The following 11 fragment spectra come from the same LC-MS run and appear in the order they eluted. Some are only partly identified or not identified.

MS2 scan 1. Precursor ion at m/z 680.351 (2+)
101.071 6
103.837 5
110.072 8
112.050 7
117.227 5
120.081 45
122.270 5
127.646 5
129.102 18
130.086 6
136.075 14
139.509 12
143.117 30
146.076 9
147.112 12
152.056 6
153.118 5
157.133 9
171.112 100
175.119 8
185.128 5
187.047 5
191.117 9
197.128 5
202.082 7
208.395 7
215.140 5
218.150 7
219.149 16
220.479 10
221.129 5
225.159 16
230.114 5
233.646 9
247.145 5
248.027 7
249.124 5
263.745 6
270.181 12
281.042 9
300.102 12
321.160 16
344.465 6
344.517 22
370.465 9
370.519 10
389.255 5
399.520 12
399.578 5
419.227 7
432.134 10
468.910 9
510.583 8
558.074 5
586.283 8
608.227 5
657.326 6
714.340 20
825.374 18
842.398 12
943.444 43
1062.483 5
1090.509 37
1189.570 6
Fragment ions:
101.07: Imm-Q
120.08: Imm-F
129.10: y1-H2O
130.09: y1-NH3
143.12: a2
147.11: y1
171.11: b2
218.15: y2
219.15: int. VF-CO
221.13: int. FT-CO
230.11: int. TQ
247.15: int. VF
249.12: int. FT
270.18: b3
419.23: int. AVFT
586.28: y6
657.33: y7
714.34: y8
825.37: y9-NH3
842.40: y9
943.44: y10
1090.51: y11
1189.57: y12
Match: VAVFTQGAN[Ammonia-loss]AEAAK
Match confidence: 0.70

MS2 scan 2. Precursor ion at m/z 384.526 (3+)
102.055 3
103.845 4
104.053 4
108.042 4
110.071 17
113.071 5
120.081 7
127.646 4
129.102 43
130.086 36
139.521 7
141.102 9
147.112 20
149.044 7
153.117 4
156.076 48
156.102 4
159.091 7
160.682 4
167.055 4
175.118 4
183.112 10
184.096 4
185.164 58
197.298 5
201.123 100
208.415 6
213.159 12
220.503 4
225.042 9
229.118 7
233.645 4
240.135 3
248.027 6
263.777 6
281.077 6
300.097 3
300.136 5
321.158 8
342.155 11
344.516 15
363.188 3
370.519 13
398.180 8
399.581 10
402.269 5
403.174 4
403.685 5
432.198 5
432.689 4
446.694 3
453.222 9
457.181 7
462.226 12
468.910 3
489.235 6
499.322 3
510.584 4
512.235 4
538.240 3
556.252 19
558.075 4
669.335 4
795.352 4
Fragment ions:
129.10: y1-H2O
130.09: y1-NH3
147.11: y1
201.12: a2
229.12: b2
240.14: int. APA
402.27: y4
403.69: y8-H2O^2
453.22: y9-H2O^2
462.23: y9^2
499.32: y5
Match: DLVESAPAALK with a calcium ion in place of two protons (+37.947 Da); the site is not settled
Match confidence: 0.30

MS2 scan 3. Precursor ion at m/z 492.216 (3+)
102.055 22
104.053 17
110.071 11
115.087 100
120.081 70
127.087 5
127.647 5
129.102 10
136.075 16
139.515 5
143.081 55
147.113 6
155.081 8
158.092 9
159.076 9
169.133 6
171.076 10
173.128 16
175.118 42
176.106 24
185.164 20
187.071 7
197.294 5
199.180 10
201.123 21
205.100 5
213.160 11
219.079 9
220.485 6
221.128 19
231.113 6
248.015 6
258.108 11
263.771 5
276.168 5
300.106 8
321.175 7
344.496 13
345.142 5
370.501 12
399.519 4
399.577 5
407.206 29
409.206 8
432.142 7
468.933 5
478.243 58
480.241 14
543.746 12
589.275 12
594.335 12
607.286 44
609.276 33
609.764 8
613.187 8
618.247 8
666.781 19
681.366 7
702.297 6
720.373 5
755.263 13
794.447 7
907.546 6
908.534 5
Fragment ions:
102.06: Imm-E
104.05: Imm-M
115.09: a2
143.08: b2
158.09: y1-NH3
159.08: int. TG
175.12: y1
187.07: int. AD
231.11: y4-NH3^2
258.11: b3
276.17: y2
407.21: y3
478.24: y4
543.75: y10^2
589.28: y5-H2O
607.29: y5
618.25: b7
666.78: y12^2
702.30: y13^2
720.37: y6
755.26: b8
Match: AADMTGADIEAMTR + a sodium ion in place of a proton (+21.982 Da) (site open)
Match confidence: 0.90

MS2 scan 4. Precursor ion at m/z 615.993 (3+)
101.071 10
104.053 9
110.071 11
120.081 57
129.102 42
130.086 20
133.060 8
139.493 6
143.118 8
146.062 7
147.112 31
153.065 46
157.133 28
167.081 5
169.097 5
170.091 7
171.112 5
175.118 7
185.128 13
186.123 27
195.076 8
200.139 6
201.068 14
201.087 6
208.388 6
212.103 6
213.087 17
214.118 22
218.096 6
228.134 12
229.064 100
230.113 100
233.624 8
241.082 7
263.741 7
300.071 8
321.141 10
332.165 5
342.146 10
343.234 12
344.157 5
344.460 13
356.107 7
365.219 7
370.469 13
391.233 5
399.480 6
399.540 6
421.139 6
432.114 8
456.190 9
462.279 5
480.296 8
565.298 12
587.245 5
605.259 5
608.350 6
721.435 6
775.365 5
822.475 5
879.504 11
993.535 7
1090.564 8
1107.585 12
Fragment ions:
101.07: Imm-Q
104.05: Imm-M
110.07: Imm-H
129.10: y1-H2O
130.09: y1-NH3
147.11: y1
201.07: a2
229.06: b2
342.15: b3
343.23: y3
456.19: b4
462.28: y4-H2O
480.30: y4
608.35: y5
721.44: y6
822.48: y7
879.50: y8
993.54: y9
1090.56: y10-NH3
1107.59: y10
Match: N[Ammonia-loss]MINVALNNGTLQHPVK
Match confidence: 0.70

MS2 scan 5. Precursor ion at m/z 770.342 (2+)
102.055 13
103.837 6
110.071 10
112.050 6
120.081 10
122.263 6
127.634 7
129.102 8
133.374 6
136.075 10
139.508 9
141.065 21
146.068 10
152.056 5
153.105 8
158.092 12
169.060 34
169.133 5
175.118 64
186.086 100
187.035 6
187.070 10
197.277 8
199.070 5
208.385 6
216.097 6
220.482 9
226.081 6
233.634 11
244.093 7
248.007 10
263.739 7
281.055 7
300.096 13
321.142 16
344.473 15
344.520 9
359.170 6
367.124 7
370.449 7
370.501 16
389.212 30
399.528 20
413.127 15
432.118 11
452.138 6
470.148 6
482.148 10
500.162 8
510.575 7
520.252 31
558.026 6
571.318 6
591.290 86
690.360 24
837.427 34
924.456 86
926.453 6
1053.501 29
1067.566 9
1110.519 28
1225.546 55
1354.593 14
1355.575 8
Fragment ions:
102.06: Imm-E
120.08: Imm-F
158.09: a2
169.06: b2-NH3
175.12: y1
186.09: b2
187.07: int. GE
216.10: int. NE-CO
226.08: int. NE-H2O
244.09: int. NE
389.21: y3
413.13: b4-NH3
470.15: b5-NH3
520.25: y4
591.29: y5
690.36: y6
837.43: y7
924.46: y8
1053.50: y9
1110.52: y10
1225.55: y11
1354.59: y12
Match: ANEN[Deamidated]GESFVAMVDR
Match confidence: 0.99
Chemical formula: C63H98N18O25S
Monoisotopic mass: 1538.6671 Da

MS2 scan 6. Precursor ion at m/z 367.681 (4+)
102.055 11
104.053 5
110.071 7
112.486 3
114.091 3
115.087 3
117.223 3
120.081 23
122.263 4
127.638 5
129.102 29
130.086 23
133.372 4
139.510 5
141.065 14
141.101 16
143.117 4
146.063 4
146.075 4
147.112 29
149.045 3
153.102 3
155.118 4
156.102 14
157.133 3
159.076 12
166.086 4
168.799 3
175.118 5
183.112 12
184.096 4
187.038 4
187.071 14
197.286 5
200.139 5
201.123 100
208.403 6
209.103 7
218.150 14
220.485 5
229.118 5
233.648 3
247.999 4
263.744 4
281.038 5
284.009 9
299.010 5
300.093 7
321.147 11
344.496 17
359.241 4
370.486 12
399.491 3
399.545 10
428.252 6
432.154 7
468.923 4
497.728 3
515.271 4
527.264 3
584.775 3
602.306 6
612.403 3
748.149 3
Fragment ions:
129.10: y1-H2O
130.09: y1-NH3
147.11: y1
200.14: y2-H2O
201.12: a2
218.15: y2
229.12: b2
527.26: y11^2
584.78: y12^2
Match: DIADAVTAAGVEVAK, carrying a calcium ion in place of two protons (+37.947 Da) at an undetermined site
Match confidence: 0.40

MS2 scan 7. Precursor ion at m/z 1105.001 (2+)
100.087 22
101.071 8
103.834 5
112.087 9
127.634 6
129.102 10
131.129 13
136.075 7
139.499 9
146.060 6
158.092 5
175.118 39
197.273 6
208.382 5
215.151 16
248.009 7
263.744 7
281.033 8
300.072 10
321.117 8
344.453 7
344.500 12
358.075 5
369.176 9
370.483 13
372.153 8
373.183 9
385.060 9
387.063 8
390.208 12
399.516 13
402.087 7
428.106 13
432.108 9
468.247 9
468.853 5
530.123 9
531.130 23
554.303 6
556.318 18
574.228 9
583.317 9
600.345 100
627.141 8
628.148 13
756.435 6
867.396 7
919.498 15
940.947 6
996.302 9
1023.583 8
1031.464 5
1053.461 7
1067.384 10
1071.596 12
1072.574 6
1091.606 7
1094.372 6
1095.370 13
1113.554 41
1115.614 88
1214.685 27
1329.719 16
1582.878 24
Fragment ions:
101.07: Imm-Q
112.09: Imm-R-NH3
136.08: Imm-Y
158.09: y1-NH3
175.12: y1
369.18: int. PGVD
373.18: y3-NH3
390.21: y3
468.25: int. PGVDV
583.32: y5-NH3
600.35: y5
627.14: b5
756.44: y7
919.50: y8
1094.37: b10
1115.61: y10
1214.69: y11
1329.72: y12
1582.88: y15
Match: MAQENPGVDVPVYGVPINTR with an iron(III) ion in place of three protons (+52.911 Da) (unlocalised)
Match confidence: 0.40

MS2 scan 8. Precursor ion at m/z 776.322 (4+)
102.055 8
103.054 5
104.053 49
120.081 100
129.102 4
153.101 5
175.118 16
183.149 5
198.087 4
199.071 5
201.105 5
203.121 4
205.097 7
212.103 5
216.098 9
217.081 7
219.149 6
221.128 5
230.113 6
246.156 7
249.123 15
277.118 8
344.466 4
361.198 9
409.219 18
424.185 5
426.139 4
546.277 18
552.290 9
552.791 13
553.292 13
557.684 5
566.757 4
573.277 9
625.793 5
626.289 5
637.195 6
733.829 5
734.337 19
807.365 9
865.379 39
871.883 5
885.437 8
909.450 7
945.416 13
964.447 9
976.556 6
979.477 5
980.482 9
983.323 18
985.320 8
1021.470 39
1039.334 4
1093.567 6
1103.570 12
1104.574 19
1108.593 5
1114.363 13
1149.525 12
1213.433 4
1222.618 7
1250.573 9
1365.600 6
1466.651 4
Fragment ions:
102.06: Imm-E
104.05: Imm-M
120.08: Imm-F
175.12: y1
198.09: int. TN-H2O
199.07: int. TD-H2O
212.10: int. TQ-H2O
216.10: int. TN
217.08: int. TD
221.13: int. FT-CO
230.11: int. TQ
246.16: y2
249.12: int. FT
277.12: int. FE
409.22: y3
424.19: int. FEF
546.28: y4
566.76: y10-NH3^2
625.79: y11^2
626.29: y11^2 M+1
637.20: b3
733.83: y13^2
734.34: y6
807.37: y14^2
865.38: y7
871.88: y15^2
945.42: y16^2
964.45: y8
983.32: b6
1021.47: y9
1114.36: b7
1149.53: y10
1213.43: b8
1250.57: y11
1365.60: y12
1466.65: y13
Match: C[Glutathione]DLMTNMVFEFTDTQGVMGMHYAR
Match confidence: 0.85
Chemical formula: C129H196N34O43S6
Monoisotopic mass: 3101.2520 Da

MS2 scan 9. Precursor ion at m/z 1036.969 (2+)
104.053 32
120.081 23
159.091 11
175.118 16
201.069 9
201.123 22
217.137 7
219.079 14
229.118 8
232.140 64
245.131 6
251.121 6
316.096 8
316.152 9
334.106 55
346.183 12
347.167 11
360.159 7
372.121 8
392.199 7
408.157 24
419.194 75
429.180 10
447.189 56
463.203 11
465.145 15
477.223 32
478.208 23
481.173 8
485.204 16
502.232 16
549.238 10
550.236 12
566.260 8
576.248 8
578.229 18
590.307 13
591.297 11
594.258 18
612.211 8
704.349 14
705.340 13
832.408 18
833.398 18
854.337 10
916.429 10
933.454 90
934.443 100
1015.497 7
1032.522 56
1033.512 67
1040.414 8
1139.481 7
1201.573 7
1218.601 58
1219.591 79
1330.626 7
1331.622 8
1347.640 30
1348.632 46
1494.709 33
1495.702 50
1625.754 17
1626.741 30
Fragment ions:
104.05: Imm-M
120.08: Imm-F
159.09: Imm-W
175.12: y1
201.07: b2-H2O
201.12: int. VT
217.14: int. IM-CO
219.08: b2
229.12: int. DI
232.14: y2
245.13: int. IM
316.10: b3-H2O
316.15: int. SDI
334.11: b3
346.18: y3
360.16: int. DIM
392.20: int. IMF
408.16: int. MFE
419.19: a4
429.18: b4-H2O
447.19: b4
477.22: y4
550.24: a5
578.23: b5
590.31: y5
704.35: y6
832.41: y7
854.34: b7
916.43: y8-NH3
933.45: y8
1015.50: y9-NH3
1032.52: y9
1040.41: b8
1139.48: b9
1201.57: y10-NH3
1218.60: y10
1330.63: y11-NH3
1331.62: y11-NH3 M+1
1347.64: y11
1348.63: y11 M+1
1494.71: y12
1495.70: y12 M+1
1625.75: y13
Match: MSDIMFEWVTQNIMNGR with an M+1 precursor
Match confidence: 0.30
Alternative assignments: MSDIMFEWVTQN[Deamidated]IMNGR [0.25]; MSDIMFEWVTQNIMN[Deamidated]GR [0.20]; MSDIMFEWVTQ[Deamidated]NIMNGR [0.10]

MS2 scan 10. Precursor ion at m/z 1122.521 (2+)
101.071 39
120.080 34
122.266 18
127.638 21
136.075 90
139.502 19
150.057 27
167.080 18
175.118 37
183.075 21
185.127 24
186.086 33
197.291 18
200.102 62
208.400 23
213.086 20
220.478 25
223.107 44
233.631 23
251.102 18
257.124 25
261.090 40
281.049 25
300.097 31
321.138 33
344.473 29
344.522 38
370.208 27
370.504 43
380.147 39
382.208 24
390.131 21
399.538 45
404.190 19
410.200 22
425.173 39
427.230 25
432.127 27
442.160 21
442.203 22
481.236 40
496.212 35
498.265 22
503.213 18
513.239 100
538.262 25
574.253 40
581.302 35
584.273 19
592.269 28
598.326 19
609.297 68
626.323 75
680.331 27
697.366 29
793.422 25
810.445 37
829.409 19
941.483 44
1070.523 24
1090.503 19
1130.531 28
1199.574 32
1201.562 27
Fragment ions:
101.07: Imm-Q
120.08: Imm-F
136.08: Imm-Y
150.06: y1
183.08: b2-NH3
185.13: int. AI
186.09: int. NA
200.10: b2
223.11: int. SY-CO
251.10: int. SY
257.12: int. QQ
261.09: y2-H2O
370.21: int. NAIA
390.13: int. MEE
404.19: int. AANF
425.17: b4-NH3
427.23: int. QNAI
442.16: y3
442.20: b4
496.21: b5-NH3
503.21: int. LMEE
513.24: b5
598.33: a6
609.30: b6-NH3
626.32: b6
680.33: b7-NH3
697.37: b7
793.42: b8-NH3
810.45: b8
941.48: b9
1070.52: b10
1199.57: b11
Match: AQQNAIALMEEIAANFSYEM
Match confidence: 0.99
Chemical formula: C97H150N24O33S2
Monoisotopic mass: 2243.0239 Da

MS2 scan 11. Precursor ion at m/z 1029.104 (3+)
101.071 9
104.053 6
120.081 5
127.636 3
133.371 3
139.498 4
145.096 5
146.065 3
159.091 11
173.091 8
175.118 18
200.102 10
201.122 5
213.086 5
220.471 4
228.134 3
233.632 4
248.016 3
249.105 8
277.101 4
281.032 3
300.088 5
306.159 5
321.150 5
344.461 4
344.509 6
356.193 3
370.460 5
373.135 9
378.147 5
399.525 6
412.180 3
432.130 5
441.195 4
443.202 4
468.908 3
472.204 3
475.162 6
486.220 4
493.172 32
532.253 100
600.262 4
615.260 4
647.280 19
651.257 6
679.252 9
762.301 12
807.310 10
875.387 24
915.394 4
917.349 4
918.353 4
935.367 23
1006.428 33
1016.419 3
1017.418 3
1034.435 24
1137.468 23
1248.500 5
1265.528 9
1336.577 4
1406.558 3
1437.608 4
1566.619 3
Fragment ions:
101.07: Imm-Q
104.05: Imm-M
120.08: Imm-F
145.10: int. TA-CO
159.09: Imm-W
173.09: int. TA
175.12: y1
200.10: int. AQ
213.09: int. DP
228.13: int. QV
249.11: a2
277.10: b2
306.16: y2
356.19: int. QQV
373.14: int. QED
378.15: b3
441.20: int. LDDP
443.20: int. WQQ
472.20: int. VQED
475.16: b4-H2O
486.22: int. QEDI
493.17: b4
532.25: y4
647.28: y5
651.26: a5
679.25: b5
762.30: y6
807.31: b6
875.39: y7
917.35: b7-H2O
918.35: b7-H2O M+1
935.37: b7
1006.43: y8
1016.42: b8-H2O
1017.42: b8-NH3
1034.44: b8
1137.47: y9
1248.50: y10-NH3
1265.53: y10
1406.56: b11
1437.61: y12
Match: [Delta:H(2)C(2)]-CFTDWQQVQEDIETAQMMLDDPEMR
Match confidence: 0.85
Monoisotopic mass: 3084.2973 Da

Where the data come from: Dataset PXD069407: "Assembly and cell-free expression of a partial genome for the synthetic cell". Experimental condition: material: cell-free expression reaction (PURE system); time: 16 h at 37 °C; extract: tryptic digest. The digest was prepared with trypsin. Acquired on Q Exactive.